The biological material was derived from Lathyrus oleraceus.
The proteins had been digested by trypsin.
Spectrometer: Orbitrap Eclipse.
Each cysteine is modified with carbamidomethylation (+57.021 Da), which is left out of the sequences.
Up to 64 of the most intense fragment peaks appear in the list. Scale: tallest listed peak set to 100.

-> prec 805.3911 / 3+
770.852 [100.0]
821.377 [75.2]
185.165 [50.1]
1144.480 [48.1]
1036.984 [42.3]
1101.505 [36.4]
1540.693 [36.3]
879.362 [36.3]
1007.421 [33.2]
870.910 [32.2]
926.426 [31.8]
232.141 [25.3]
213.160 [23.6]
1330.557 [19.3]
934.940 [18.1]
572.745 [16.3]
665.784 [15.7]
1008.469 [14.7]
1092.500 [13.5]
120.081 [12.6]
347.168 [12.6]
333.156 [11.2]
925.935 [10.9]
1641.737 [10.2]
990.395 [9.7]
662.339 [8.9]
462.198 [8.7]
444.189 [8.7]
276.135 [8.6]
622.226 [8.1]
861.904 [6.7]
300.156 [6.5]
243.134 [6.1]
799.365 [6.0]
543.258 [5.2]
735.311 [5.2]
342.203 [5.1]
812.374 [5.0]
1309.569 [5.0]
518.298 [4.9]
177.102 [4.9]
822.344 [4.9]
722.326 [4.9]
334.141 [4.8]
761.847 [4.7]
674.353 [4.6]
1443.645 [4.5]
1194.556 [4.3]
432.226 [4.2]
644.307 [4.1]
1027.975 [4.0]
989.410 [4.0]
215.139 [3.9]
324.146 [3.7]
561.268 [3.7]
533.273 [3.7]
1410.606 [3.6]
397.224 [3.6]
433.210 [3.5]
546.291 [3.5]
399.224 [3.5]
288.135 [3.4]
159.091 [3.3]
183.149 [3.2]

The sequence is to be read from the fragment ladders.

Given a precursor m/z of 805.3911 and a charge of 3+, the neutral mass equals 2413.151 Da.

Stepping through the y ions from the C-terminus, beginning from water plus a proton (19.018):
y2 232.141: +213.123 = a gap consistent with G + R, or N + V
y3 347.168: +115.027 = D
y4 462.198: +115.030 = D
y5 622.226: +160.028 = C(+57.02)
y6 735.311: +113.085 = L/I
y7 822.344: +87.033 = S
y8 879.362: +57.018 = G
y9 1007.421: +128.059 = Q
y10 1144.480: +137.059 = H
y11 1330.557: +186.077 = W
y12 1443.645: +113.088 = L/I
y13 1540.693: +97.048 = P
y14 1641.737: +101.044 = T
The gap from the last y ion to the whole peptide (MH+) is 772.42, which corresponds to a gap, not read here

From a start of one proton (1.007), the b ions read from the N-terminal end:
b2 213.160: +212.153 = a gap consistent with L/I + V
b3 342.203: +129.043 = E
b4 399.224: +57.021 = G
b5 546.291: +147.067 = F
b6 674.353: +128.062 = Q

Between the cleavages of b 674.353 and y 1641.737, by the precursor mass: 99.08 = V

So far the sequence reads {212.153}EGFQVTPLWHQGSLCDD{213.123}, with masses in place of the unread parts. I and L are not distinguished.

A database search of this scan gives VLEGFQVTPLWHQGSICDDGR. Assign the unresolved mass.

- VL: calculated 212.152, observed 212.153
- GR: calculated 213.123, observed 213.123
The peptide's calculated mass is 2413.148 Da.

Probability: 99%
Annotation: 120.081 Imm-F, 159.091 Imm-W, 185.165 a2, 213.160 b2, 215.139 internal LE-CO, 232.141 y2, 243.134 internal LE, 276.135 internal FQ, 300.156 internal LEG, 324.146 internal WH, 333.156 internal GFQ, 334.141 internal EGF, 342.203 b3, 347.168 y3, 397.224 internal PLW, 399.224 b4, 432.226 internal GFQV, 444.189 y4-H2O, 462.198 y4, 518.298 a5, 546.291 b5, 572.745 y10²⁺, 622.226 y5, 662.339 internal PLWHQ, 665.784 y11²⁺, 674.353 b6, 722.326 y12²⁺, 735.311 y6, 761.847 y13-H2O²⁺, 770.852 y13²⁺, 812.374 y14-H2O²⁺, 821.377 y14²⁺, 822.344 y7, 861.904 y15-H2O²⁺, 870.910 y15²⁺, 879.362 y8, 925.935 y16-H2O²⁺, 926.426 y16-NH3²⁺, 934.940 y16²⁺, 989.410 y9-H2O, 990.395 y9-NH3, 1007.421 y9, 1008.469 y17²⁺, 1027.975 y18-H2O²⁺, 1036.984 y18²⁺, 1092.500 y19-H2O²⁺, 1101.505 y19²⁺, 1144.480 y10, 1330.557 y11, 1443.645 y12, 1540.693 y13, 1641.737 y14